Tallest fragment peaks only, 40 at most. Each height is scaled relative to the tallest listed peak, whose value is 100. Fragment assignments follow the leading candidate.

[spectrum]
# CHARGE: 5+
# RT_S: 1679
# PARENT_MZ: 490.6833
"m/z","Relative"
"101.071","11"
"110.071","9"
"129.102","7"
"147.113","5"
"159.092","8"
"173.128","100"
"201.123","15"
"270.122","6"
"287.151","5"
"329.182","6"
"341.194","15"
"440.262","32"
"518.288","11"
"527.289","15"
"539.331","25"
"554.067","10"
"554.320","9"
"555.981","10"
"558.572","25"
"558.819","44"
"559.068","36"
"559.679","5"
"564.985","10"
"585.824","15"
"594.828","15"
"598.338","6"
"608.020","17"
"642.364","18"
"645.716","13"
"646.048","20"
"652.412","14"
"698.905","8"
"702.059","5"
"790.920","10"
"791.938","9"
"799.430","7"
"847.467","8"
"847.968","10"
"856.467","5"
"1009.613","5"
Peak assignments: y1 +K 147.113, y3 +GH 341.194, y4 +V 440.262, y5 +V 539.331, y6 +L 652.412, y9 +PFL 1009.613, y16+++ 608.020, y17+++ +L 645.716, b2 +SI 201.123, b3 +Q 329.182, y1-H2O 129.102, a2 173.128, imm Q 101.071, imm H 110.071, imm W 159.092, y17+++ isotope 646.048
Candidate: SIQWLGNRDKNKPFLLVVGHK (almost certain, 99%)
Theoretical neutral mass: 2448.3754 Da | Precursor error: +1.9 ppm | Explained intensity: 50% | Backbone bonds with an ion: 10 of 20 | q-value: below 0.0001 | Protein match: Sulfatase (Amuc_1074, B2UR15) | Position in protein: 183-203 | Protein's organism: Akkermansia muciniphila | Stretches of unproven order: S1-I2, G6-K12, P13-L15, G19-H20

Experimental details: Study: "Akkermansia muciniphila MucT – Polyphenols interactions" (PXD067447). The sample under study is from Akkermansia muciniphila ATCC BAA-835. Recorded for this sample: strain: MucT (ATCC BAA-835); material: cells; medium: basal medium; treatment: vehicle control; time: 12 h. Enzymatic digestion was performed using trypsin. Mass spectrometer Orbitrap Exploris 480, fragmentation HCD.